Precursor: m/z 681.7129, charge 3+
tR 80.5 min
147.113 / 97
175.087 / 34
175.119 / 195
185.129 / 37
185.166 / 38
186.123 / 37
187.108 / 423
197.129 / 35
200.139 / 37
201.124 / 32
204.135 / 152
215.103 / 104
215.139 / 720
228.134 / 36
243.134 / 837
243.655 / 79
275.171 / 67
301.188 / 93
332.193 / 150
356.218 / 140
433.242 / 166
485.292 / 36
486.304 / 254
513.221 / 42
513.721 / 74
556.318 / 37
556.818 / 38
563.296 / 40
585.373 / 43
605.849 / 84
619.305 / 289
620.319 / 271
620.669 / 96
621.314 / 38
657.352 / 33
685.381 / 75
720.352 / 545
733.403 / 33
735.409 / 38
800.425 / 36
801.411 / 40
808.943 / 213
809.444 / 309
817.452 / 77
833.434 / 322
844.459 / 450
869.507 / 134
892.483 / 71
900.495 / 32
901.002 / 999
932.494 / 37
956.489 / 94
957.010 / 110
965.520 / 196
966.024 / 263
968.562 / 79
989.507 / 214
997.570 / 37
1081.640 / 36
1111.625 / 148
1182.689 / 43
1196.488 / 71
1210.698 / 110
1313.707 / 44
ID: LELAFRPGLNVLTGETGAGK (prob. 0.99)
Modified residues: none
Calculated monoisotopic mass: 2042.1160 Da
Precursor mass error: +0.4 ppm
Share of listed intensity explained: 75%
Bonds covered: 16 of 19
From protein: DNA repair protein RecN (Pden_4484, A1BAK4)
Taxon: Paracoccus denitrificans
Measured neutral mass: 2042.117 Da
Explained peaks:
901.002 y18(2+)
243.134 b2
215.139 a2
720.352 y8
844.459 y17(2+)
187.108 y2-NH3
833.434 y9
809.444 y16(2+) iso1
619.305 y7
966.024 y19(2+) iso1
808.943 y16(2+)
965.520 y19(2+)
433.242 y5
204.135 y2
332.193 y4
1111.625 b10
356.218 b3
957.010 y19-NH3(2+)
1210.698 b11
147.113 y1
605.849 b11(2+)
892.483 y18-NH3(2+)
275.171 y3
1313.707 y14
556.818 b10(2+) iso1
735.409 y15(2+)
997.570 b9
185.129 internal LA
186.123 y2-H2O
556.318 b10(2+)
932.494 y10
200.139 internal LN-CO
228.134 internal LN
800.425 y16-NH3(2+)
657.352 y14(2+)

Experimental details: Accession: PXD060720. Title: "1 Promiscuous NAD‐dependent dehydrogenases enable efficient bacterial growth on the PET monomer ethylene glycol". Species: Paracoccus denitrificans SD1. The enzyme used for digestion was trypsin. Data were collected with HCD fragmentation on Orbitrap Exploris 480.